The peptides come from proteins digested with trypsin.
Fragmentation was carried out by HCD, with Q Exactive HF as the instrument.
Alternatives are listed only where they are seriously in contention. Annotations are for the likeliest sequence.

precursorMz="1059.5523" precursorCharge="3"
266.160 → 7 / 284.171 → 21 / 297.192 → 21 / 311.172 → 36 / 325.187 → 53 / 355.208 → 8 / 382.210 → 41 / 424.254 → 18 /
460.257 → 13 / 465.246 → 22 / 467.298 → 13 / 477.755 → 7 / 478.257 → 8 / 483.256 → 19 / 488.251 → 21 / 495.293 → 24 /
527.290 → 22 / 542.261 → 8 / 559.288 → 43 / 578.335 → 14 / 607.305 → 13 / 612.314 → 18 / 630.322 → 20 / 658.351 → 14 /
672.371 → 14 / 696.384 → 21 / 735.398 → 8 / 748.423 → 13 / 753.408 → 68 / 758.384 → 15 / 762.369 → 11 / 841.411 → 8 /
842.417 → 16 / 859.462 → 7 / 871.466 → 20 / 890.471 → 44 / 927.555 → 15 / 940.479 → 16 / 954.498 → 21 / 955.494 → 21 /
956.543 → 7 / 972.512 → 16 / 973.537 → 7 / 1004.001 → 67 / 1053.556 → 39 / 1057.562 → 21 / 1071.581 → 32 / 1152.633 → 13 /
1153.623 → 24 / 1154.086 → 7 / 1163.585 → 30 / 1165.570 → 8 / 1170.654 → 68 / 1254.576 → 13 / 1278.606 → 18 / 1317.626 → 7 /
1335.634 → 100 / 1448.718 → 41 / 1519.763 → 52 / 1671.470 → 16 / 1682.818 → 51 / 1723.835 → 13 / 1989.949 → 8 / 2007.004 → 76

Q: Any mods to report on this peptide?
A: Yep: carbamidomethylation on C20.

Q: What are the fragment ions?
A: y2+ +HK 284.171; y3+ +A 355.208; y6+ +PML 696.384; y7+ +G 753.408; y8+ +H 890.471; y10+ +C[Carbamidomethyl]I 1163.585; y11+ +D 1278.606; y12+ +G 1335.634; y13+ +I 1448.718; y14+ +A 1519.763; y15+ +Y 1682.818; y18+ +PNI 2007.004; y18++ 1004.001; b4+ 424.254; b5+ +A 495.293; b8+ +TFQ 871.466; b9+ +T 972.512; b10+ +V 1071.581; b11+ +V 1170.654; y2-H2O+ 266.160; y12-H2O+ 1317.626; y18-NH3+ 1989.949; b5-NH3+ 478.257; b6-H2O+ 578.335; b9-H2O+ 954.498; b9-NH3+ 955.494; b11-H2O+ 1152.633; b11-NH3+ 1153.623; a5+ 467.298; internal PVN 311.172; internal PNI 325.187; internal PVNA 382.210; internal PVNAT 483.256; internal PNIY 488.251; internal PNIYA 559.288; internal PVNATF 630.322; internal PNIYAI 672.371

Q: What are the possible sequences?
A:
1. IPVNATFQTVVPNIYAIGDC[Carbamidomethyl]IHGPMLAHK	99%

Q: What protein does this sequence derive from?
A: Dihydrolipoyl dehydrogenase (Dld, Q9VVL7), residues 332 to 360.

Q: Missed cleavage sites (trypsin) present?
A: Zero.